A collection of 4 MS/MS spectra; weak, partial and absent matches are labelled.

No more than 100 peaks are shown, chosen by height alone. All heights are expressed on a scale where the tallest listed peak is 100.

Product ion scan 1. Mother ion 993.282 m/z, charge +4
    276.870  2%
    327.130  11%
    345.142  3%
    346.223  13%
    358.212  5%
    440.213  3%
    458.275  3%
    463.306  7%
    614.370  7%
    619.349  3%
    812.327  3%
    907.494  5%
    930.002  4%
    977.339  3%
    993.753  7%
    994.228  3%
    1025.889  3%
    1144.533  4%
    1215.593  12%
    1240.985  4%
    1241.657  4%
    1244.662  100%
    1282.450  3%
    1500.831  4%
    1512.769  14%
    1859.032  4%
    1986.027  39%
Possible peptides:
1) HLLVSDEITC[+57.0215]VQVKDYVIPFLAGKPETLAQFPSVR, 0.60
2) other, 0.40
Marked peaks: b3-H2O 346.223, internal IPF 358.212, y4 458.275, b4 463.306, internal PFLAGK 614.370, b8 907.494, y11 1244.662, y14 1500.831

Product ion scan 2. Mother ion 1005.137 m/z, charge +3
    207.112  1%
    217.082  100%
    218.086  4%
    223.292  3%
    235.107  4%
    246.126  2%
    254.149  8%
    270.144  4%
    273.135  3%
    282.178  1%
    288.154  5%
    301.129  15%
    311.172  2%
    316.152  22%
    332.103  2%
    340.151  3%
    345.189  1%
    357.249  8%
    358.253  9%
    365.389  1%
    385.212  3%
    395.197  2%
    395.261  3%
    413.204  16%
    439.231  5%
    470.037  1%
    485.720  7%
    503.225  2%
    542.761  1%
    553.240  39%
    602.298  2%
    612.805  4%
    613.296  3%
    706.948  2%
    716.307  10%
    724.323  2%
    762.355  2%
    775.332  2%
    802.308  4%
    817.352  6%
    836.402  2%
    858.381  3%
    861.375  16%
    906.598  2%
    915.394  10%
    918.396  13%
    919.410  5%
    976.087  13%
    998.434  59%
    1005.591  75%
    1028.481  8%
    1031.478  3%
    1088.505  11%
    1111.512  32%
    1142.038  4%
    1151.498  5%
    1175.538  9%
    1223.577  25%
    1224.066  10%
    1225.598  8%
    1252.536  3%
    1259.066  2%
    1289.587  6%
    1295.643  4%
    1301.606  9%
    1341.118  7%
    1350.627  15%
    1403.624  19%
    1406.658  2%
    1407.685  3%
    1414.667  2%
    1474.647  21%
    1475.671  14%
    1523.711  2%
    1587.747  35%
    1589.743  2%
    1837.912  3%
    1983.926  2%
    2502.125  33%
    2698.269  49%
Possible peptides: no reliable match

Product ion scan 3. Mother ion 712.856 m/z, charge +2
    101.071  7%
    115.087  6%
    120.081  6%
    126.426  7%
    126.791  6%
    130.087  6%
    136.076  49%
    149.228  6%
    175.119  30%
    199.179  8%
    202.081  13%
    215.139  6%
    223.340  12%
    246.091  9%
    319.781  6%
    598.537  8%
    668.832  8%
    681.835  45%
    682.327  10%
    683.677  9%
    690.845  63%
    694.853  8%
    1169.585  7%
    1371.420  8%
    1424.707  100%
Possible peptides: none found

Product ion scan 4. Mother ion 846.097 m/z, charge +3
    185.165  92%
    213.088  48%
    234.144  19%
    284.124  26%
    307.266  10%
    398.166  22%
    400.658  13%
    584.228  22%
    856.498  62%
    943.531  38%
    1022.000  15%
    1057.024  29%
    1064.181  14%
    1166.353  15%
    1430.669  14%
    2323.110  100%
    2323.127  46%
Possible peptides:
1) LVPDANADAAQVNDQASPGRVNVSK, 0.60
2) other, 0.40
Marked peaks: a2 185.165, y2 234.144, internal PDA 284.124, internal PDAN 398.166, internal PDANAD 584.228, y8 856.498, y9 943.531

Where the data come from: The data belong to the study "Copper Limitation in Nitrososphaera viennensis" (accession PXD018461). The specimen is from Nitrososphaera viennensis EN76. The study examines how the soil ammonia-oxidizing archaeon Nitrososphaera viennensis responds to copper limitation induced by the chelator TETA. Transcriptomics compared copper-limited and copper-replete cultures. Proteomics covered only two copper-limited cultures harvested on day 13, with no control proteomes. Cleaved with trypsin. MS/MS acquired on Q Exactive Plus. The peak lists were processed by MaxQuant, which moves fragments of known charge to their 1+ m/z.